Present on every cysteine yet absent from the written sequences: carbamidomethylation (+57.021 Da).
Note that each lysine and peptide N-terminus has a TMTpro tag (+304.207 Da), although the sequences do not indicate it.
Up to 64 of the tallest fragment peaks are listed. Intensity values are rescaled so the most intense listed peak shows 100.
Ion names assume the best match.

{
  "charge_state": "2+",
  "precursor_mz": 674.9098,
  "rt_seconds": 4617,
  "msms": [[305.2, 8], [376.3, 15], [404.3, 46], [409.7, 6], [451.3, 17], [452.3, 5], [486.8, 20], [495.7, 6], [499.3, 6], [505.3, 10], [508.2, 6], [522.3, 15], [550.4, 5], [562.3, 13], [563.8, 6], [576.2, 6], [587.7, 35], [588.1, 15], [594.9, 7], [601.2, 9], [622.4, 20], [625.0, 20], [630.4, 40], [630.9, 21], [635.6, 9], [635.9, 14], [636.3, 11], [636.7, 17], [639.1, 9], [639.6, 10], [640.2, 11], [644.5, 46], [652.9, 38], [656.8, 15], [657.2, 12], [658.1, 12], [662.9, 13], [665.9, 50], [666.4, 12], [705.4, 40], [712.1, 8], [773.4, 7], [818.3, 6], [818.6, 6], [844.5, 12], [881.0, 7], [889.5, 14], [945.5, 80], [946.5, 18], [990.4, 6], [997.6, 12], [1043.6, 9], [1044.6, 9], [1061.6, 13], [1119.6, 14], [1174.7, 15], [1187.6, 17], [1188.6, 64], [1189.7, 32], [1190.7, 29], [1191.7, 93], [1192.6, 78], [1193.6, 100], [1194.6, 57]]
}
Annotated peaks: [(644.5, "y6"), (773.4, "y7"), (844.5, "y8"), (945.5, "y9"), (404.3, "b1"), (505.3, "b2"), (576.2, "b3"), (705.4, "b4"), (818.6, "b5"), (889.5, "b6"), (990.4, "b7"), (1061.6, "b8"), (1174.7, "b9"), (1043.6, "b8-H2O"), (376.3, "a1"), (665.9, "p-H2O++"), (946.5, "y9 M+1")]
Likeliest peptide: VTAELATALR
Assignment confidence: 0.99
Modified residues: only the fixed ones | Monoisotopic mass: 1347.8047 Da | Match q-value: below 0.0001 | Protein: Putative membrane protein (KY5_3025c, A0A291Q993) | Organism: Streptomyces formicae | Measured neutral mass: 1347.805 Da | Stretches of unproven order: none

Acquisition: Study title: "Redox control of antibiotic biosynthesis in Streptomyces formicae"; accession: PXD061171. Organism: Streptomyces formicae. Sample conditions: material: whole-cell biomass; medium: SFM agar; time: 5 days growth. Proteolysis: trypsin. Fragmentation was carried out by CID, with Orbitrap Eclipse as the instrument. Expect fragment mass errors of up to 0.5 m/z.